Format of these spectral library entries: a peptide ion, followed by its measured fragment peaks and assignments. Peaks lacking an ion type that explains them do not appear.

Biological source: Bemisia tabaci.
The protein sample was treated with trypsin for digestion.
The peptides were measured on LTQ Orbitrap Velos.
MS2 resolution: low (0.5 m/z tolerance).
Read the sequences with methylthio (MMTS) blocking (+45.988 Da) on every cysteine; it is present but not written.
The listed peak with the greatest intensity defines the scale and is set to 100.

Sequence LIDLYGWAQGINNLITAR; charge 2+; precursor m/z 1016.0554
460.4 / 16 y(4); 573.5 / 12 y(5); 618.4 / 9 b(5); 687.5 / 22 y(6); 688.5 / 7 y(6) 13C
788.8 / 8 y(14)++; 801.4 / 68 y(7); 802.4 / 19 y(7) 13C; 843.5 / 9 b(7)-H2O; 845.6 / 7 y(15)++
861.4 / 21 b(7); 862.5 / 10 b(7) 13C; 914.4 / 17 y(8) or b(8)-H2O; 932.5 / 24 b(8); 933.4 / 8 b(8) 13C
971.5 / 100 y(9); 972.5 / 35 y(9) 13C; 1007.1 / 8 precursor-H2O++; 1042.4 / 9 b(9)-H2O; 1060.4 / 24 b(9)
1061.4 / 14 b(9) 13C; 1082.5 / 7 y(10)-NH3; 1083.6 / 6 y(10)-NH3 13C; 1099.5 / 66 y(10); 1117.5 / 8 b(10)
1170.5 / 69 y(11); 1171.5 / 42 y(11) 13C; 1212.5 / 6 b(11)-H2O; 1230.6 / 36 b(11); 1231.5 / 12 b(11) 13C
1356.6 / 20 y(12); 1357.5 / 11 y(12) 13C; 1396.6 / 6 y(13)-NH3; 1413.6 / 49 y(13); 1414.6 / 32 y(13) 13C
1571.5 / 10 b(14); 1572.7 / 11 b(14) 13C; 1576.6 / 6 y(14); 1667.7 / 11 b(15)-NH3; 1668.7 / 6 b(15)-NH3 13C
1684.8 / 36 b(15); 1685.7 / 26 b(15) 13C; 1785.7 / 7 b(16); 1856.7 / 16 b(17); 1857.8 / 20 b(17) 13C
Probability: 99%

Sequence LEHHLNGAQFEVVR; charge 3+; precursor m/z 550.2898
372.8 / 11 b(6)++; 437.0 / 65 b(8)++; 500.9 / 98 b(9)++; 502.3 / 39 y(4); 503.4 / 10 y(4) 13C
574.4 / 30 b(10)++; 639.0 / 100 b(11)++; 649.4 / 86 y(5); 650.4 / 21 y(5) 13C; 688.4 / 40 b(12)++
704.0 / 35 y(12)++; 744.4 / 9 b(6); 777.4 / 41 y(6); 778.5 / 10 y(6) 13C
Probability: 99%